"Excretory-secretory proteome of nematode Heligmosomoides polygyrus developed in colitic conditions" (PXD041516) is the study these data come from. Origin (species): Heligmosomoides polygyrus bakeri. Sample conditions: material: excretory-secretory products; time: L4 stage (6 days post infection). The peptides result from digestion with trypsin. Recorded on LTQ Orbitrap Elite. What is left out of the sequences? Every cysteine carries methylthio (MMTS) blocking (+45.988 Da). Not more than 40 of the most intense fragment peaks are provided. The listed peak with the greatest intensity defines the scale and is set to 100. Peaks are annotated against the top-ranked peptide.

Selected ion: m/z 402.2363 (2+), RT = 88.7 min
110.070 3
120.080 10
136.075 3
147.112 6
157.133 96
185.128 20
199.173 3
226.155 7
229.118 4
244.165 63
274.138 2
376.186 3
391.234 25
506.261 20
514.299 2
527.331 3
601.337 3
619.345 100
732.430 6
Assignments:
120.08 Imm-F
147.11 y1
157.13 a2
185.13 b2
226.16 y2-18
229.12 internal LD
244.17 y2
376.19 internal LDF
391.23 y3
506.26 y4
601.34 y5-18
619.35 y5
732.43 y6
Candidate: AILDFPK, probability 99%
Formula: C39H62N8O10; Calculated mass: 802.4589 Da; Precursor mass error: -1.0 ppm; Matched intensity: 96%; Bond coverage: 6 of 6; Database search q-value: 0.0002; Source protein: E2 ubiquitin-conjugating enzyme (HPBE_LOCUS9038, A0A183FNG4); Location: 70-76; Organism: Heligmosomoides polygyrus; Precursor neutral mass: 802.458 Da